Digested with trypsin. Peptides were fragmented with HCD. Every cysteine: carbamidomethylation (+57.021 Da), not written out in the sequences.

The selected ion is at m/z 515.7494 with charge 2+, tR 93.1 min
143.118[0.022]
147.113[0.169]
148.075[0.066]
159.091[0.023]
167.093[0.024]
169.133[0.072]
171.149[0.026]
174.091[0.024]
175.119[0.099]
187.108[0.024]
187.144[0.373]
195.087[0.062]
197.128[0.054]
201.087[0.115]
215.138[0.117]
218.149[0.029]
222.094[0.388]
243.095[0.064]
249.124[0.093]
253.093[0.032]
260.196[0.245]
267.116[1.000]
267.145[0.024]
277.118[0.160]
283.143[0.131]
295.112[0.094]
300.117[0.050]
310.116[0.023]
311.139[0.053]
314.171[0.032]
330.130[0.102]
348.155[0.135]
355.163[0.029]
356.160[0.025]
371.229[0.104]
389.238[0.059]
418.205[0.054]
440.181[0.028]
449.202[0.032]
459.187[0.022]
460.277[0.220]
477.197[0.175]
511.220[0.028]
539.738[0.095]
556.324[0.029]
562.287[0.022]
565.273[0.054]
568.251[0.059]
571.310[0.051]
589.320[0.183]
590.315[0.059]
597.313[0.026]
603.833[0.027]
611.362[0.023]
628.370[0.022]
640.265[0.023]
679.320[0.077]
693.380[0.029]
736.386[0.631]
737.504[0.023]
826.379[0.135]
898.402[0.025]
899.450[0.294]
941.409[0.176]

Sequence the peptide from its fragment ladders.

The neutral mass of the precursor (m/z 515.7494, 2+) is 1029.484 Da.

Starting from water plus a proton (19.018), the y series reads from the C-terminus:
y1 147.113: +128.095 = K
y2 260.196: +113.083 = L/I
y3 389.238: +129.042 = E
y4 460.277: +71.039 = A
y5 589.320: +129.043 = E
y6 736.386: +147.066 = F
y7 899.450: +163.064 = Y
Beyond the last y ion, up to the whole peptide (MH+): 131.04 = M

Calculated mass 1029.484 Da; matched peptide MYFEAELK. Telling L from I takes more than these masses.

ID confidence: near certain, 99%
Peaks accounted for:
147.113 y1
260.196 y2
389.238 y3
460.277 y4
589.320 y5
736.386 y6
899.450 y7
295.112 b2
371.229 y3-H2O
571.310 y5-H2O
267.116 a2
201.087 internal EA
249.124 internal FE-CO
277.118 internal FE
283.143 internal YF-CO
311.139 internal YF
314.171 internal AEL
330.130 internal EAE
348.155 internal FEA
440.181 internal YFE
477.197 internal FEAE
511.220 internal YFEA
Likely interfering peptide: TLVVGHDFNFGADR, charge 3, m/z 516.59; its peaks: y1 175.119, b2 215.138, y4 418.205, y5 565.273, y6 679.320, y7 826.379, y8 941.409